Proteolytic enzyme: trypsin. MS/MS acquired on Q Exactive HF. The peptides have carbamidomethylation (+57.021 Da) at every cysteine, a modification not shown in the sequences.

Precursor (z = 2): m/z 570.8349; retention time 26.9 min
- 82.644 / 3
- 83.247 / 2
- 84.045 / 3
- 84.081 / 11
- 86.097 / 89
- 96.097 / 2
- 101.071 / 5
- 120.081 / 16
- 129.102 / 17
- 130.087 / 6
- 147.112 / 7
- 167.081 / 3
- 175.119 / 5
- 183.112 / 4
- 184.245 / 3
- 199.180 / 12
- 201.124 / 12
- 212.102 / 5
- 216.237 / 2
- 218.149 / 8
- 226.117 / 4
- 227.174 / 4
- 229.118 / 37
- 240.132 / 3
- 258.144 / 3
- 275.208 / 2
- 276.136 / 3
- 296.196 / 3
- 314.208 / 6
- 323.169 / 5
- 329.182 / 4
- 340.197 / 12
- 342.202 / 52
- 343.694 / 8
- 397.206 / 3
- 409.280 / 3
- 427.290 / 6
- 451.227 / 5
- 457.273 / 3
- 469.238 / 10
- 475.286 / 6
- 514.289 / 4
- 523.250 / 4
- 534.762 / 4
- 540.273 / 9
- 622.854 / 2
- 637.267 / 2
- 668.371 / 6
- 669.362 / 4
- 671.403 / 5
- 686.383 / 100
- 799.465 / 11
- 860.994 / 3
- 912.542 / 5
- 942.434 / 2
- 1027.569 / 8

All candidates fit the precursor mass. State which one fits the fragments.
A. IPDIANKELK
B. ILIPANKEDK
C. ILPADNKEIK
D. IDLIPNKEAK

Option D. Per candidate, the matched b and y ions number 3 for A, 4 for B, 4 for C and 11 for D.

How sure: 0.99
Peak labels: 147.11 is y1, 218.15 is y2, 475.29 is y4, 686.38 is y6, 343.69 is y6++, 799.47 is y7, 912.54 is y8, 1027.57 is y9, 514.29 is y9++, 229.12 is b2, 342.20 is b3, 129.10 is y1-H2O, 130.09 is y1-NH3, 329.18 is y3-H2O, 457.27 is y4-H2O, 668.37 is y6-H2O, 669.36 is y6-NH3, 201.12 is a2, 314.21 is a3, 199.18 is internal LI-CO, 212.10 is internal PN, 227.17 is internal LI, 240.13 is internal KE-H2O, 258.14 is internal KE, 340.20 is internal PNK, 469.24 is internal PNKE, 540.27 is internal PNKEA, 84.05 is immonium E-H2O, 84.08 is immonium K-NH3, 86.10 is immonium L/I